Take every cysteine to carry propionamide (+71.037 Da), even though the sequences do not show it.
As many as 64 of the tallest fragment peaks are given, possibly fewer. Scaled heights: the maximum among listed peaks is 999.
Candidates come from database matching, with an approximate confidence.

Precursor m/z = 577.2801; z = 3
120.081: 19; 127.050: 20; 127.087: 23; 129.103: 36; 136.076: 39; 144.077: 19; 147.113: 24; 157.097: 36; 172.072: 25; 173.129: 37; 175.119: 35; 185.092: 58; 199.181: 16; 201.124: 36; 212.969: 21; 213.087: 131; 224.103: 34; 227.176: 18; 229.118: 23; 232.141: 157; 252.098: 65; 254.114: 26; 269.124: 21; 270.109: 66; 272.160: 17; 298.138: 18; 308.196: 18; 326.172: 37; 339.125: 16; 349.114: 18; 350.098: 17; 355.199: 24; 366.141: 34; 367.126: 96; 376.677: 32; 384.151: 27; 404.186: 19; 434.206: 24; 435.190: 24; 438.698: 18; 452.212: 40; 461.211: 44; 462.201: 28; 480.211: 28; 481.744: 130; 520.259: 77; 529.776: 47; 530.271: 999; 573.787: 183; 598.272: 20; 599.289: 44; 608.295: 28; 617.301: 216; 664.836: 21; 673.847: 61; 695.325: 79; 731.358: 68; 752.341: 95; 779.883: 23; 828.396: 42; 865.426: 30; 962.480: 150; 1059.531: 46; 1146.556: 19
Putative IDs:
1. NGPDLSSPPLGPHGGN(+0.98)GR (secure)
Modifications: deamidation on N16; Formula: C72H112N24O26; Calculated monoisotopic mass: 1728.8180 Da; Share of listed intensity explained: 83%; Backbone bonds with an ion: 15 of 17; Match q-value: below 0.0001; Neutral mass: 1728.818 Da
Peak labels:
| m/z | ion |
|---|---|
| 530.271 | y11++ |
| 617.301 | y13++ |
| 573.787 | y12++ |
| 232.141 | y2 |
| 962.480 | y10 |
| 213.087 | internal PD |
| 481.744 | y10++ |
| 367.126 | b4-NH3 |
| 752.341 | y8 |
| 695.325 | y7 |
| 520.259 | y16+++ |
| 731.358 | y15++ |
| 270.109 | internal GPD |
| 252.098 | b3-NH3 |
| 673.847 | y14++ |
| 185.092 | internal SP |
| 1059.531 | y11 |
| 461.211 | y5 |
| 173.129 | internal LS-CO |
| 326.172 | internal PDL |
| 157.097 | internal SP-CO |
| 201.124 | internal LS |
| 175.119 | y1 |
| 366.141 | b4-H2O |
| 376.677 | y8++ |
| 865.426 | y9 |
| 480.211 | b5-NH3 |
| 608.295 | y13-H2O++ |
| 384.151 | b4 |
| 172.072 | b2 |
| 779.883 | y16++ |
| 229.118 | internal DL |
| 664.836 | y14-H2O++ |
| 269.124 | b3 |
| 598.272 | y6 |
| 144.077 | a2 |
| 404.186 | y4 |
| 1146.556 | y12 |
| 308.196 | internal PPL |

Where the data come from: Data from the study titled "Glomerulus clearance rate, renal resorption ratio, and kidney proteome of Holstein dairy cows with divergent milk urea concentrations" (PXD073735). The sample analysed here came from Bos taurus. Conditions of this sample: strain: German Holstein; material: kidney cortex and medulla; medium: total mixed ration, 15% crude protein. Digest: trypsin. Acquisition instrument: Q Exactive HF.